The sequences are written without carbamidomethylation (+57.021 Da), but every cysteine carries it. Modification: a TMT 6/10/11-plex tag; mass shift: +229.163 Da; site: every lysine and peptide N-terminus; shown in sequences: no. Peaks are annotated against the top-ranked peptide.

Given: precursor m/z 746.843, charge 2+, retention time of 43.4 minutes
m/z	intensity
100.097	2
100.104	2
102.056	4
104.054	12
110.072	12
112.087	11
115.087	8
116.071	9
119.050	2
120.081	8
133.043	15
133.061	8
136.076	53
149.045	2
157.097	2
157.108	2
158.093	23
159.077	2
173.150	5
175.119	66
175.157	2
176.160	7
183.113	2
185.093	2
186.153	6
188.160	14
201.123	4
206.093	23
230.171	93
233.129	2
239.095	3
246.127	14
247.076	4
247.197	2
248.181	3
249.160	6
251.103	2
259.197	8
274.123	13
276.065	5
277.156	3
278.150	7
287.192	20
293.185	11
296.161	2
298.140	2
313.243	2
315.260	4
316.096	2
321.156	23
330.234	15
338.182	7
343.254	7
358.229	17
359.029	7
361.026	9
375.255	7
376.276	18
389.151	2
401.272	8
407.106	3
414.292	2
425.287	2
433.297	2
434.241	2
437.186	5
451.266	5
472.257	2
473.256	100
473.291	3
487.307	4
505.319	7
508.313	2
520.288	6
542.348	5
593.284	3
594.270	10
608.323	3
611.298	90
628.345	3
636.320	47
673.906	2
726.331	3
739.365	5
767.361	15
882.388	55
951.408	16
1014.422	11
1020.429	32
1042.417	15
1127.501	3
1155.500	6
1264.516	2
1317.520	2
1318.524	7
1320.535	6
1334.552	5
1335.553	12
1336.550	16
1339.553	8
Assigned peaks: 175.12 is y_1 +R, 338.18 is y_2 +Y, 451.27 is y_3 +L, 611.30 is y_4 +C, 726.33 is y_5 +D, 1020.43 is y_7 +YM, 287.19 is b_1 +G, 358.23 is b_2 +A, 473.26 is b_3 +D, 636.32 is b_4 +Y, 767.36 is b_5 +M, 882.39 is b_6 +D, 1042.42 is b_7 +C, 1155.50 is b_8 +L, 157.11 is y_1-H2O, 158.09 is y_1-NH3, 321.16 is y_2-NH3, 434.24 is y_3-NH3, 593.28 is y_4-H2O, 594.27 is y_4-NH3, 259.20 is a_1, 330.23 is a_2, 608.32 is a_4, 739.37 is a_5, 1014.42 is a_7, 1127.50 is a_8, 246.13 is int CL-CO, 247.08 is int MD, 249.16 is int LY-CO, 274.12 is int CL, 276.07 is int DC, 277.16 is int LY, 389.15 is int DCL, 407.11 is int MDC, 437.19 is int CLY, 104.05 is immonium M, 112.09 is immonium R-NH3, 133.04 is immonium C(cam), 136.08 is immonium Y, 230.17 is cleaved tag
Hits:
#1 GADYMDCLYR, probability 0.99
Molecular formula: C61[13C]4H98N15[15N]O20S2
Intensity explained: 71%
Bonds covered: 9 of 9
Protein match: Cullin-2 (Cul2, Q9D4H8)
Location: 97-106
Stretches of unproven order: none

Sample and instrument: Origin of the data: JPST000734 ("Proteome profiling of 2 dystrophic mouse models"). The sample analysed here came from Mus musculus. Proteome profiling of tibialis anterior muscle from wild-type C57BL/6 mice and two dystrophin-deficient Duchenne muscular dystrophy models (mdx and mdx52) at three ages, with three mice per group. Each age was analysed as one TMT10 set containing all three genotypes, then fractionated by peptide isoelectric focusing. Sample conditions: strain: C57BL/6 background; material: tibialis anterior muscle; health: mixed: healthy and Duchenne muscular dystrophy models; multiplexed genotypes: wild type, mdx, mdx52 (3 mice each); fraction: IEF fraction 22. The digestion used trypsin. MS instrument: Q Exactive | fragmentation: HCD.